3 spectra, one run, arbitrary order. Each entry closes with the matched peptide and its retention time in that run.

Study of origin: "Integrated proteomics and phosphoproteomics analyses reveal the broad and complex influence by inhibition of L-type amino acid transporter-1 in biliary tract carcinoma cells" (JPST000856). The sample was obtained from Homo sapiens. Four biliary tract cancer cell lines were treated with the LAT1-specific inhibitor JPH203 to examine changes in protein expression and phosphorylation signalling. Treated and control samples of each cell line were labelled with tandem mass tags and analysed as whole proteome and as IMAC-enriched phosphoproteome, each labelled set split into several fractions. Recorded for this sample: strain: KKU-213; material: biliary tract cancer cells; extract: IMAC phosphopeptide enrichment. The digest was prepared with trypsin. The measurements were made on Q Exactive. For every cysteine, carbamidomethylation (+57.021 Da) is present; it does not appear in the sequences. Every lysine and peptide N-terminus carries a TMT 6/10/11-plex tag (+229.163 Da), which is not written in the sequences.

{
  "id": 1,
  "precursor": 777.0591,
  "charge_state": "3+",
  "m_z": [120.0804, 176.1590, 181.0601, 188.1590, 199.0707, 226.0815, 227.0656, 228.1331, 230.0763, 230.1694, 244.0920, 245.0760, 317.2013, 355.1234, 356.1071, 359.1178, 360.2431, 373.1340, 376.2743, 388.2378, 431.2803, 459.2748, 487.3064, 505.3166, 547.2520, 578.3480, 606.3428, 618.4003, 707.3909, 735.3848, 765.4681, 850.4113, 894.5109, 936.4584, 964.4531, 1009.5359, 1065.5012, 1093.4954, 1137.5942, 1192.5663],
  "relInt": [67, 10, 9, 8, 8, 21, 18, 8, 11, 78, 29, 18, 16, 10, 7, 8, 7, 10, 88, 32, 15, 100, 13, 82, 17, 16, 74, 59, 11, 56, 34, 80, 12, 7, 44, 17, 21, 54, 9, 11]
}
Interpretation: SAAFEDNEVQDEFLEK (prob. 99%)
Peak assignments: imm F 120.0804, internal-NE-H2O 226.0815, internal-ED-H2O 227.0656, internal-VQ 228.1331, internal-DN 230.0763, tag ion 230.1694, internal-NE 244.0920, internal-ED 245.0760, b1 317.2013, internal-QDE-H2O 355.1234, internal-EDN 359.1178, a2 360.2431, internal-QDE 373.1340, y1 376.2743, b2 388.2378, a3 431.2803, b3 459.2748, y2-H2O 487.3064, y2 505.3166, a4 578.3480, b4 606.3428, y3 618.4003, a5 707.3909, b5 735.3848, y4 765.4681, b6 850.4113, y5 894.5109, a7 936.4584, b7 964.4531, y6 1009.5359, a8 1065.5012, b8 1093.4954, y7 1137.5942, b9 1192.5663
RT (min): 78.8

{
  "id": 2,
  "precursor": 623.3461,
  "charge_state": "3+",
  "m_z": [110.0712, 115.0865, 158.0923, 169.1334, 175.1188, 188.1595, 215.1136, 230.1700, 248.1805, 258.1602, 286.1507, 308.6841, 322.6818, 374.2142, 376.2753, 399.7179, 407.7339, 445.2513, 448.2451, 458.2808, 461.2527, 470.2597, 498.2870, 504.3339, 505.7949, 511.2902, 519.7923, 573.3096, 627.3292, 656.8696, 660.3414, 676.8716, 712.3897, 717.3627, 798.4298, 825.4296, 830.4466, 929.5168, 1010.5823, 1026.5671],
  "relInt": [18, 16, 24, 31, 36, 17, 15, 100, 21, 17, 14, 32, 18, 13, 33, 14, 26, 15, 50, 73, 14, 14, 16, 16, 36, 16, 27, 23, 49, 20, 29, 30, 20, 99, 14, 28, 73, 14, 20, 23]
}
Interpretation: EREPTPVLGSGAAAAGR (prob. 99%)
Peak assignments: y1-NH3 158.0923, y1 175.1188, y2-NH3 215.1136, tag ion 230.1700, b2++ 258.1602, y3-NH3 286.1507, b3++ 322.6818, y4 374.2142, y5 445.2513, b6-H2O++ 461.2527, b6++ 470.2597, b2-NH3 498.2870, internal-PVLGSG 511.2902, b7++ 519.7923, y7 573.3096, b3-NH3 627.3292, y8 660.3414, b11++ 676.8716, b12++ 712.3897, y9 717.3627, b5-NH3 825.4296, y10 830.4466, y11 929.5168, y12 1026.5671
RT (min): 44.7

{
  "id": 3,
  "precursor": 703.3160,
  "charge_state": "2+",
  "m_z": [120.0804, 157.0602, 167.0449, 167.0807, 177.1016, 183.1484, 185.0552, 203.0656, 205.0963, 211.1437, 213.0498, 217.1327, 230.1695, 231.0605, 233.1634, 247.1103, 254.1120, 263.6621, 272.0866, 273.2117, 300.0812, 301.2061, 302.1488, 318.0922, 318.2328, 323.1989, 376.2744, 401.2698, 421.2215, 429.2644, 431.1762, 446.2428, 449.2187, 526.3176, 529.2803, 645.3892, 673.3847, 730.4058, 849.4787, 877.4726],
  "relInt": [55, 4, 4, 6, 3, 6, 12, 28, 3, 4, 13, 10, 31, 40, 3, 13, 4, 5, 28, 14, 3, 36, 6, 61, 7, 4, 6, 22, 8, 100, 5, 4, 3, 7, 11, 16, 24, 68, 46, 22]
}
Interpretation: AQPFGFIDS[Phospho]D (prob. 99%)
Peak assignments: imm F 120.0804, internal-FG-CO 177.1016, y2-H3PO4 203.0656, internal-FG 205.0963, tag ion 230.1695, a1 273.2117, b1 301.2061, internal-PFG 302.1488, y3-H3PO4 318.0922, a2 401.2698, b2 429.2644, y4-H3PO4 431.1762, internal-PFGF 449.2187, b3 526.3176, a4 645.3892, b4 673.3847, b5 730.4058, a6 849.4787, b6 877.4726
RT (min): 85.0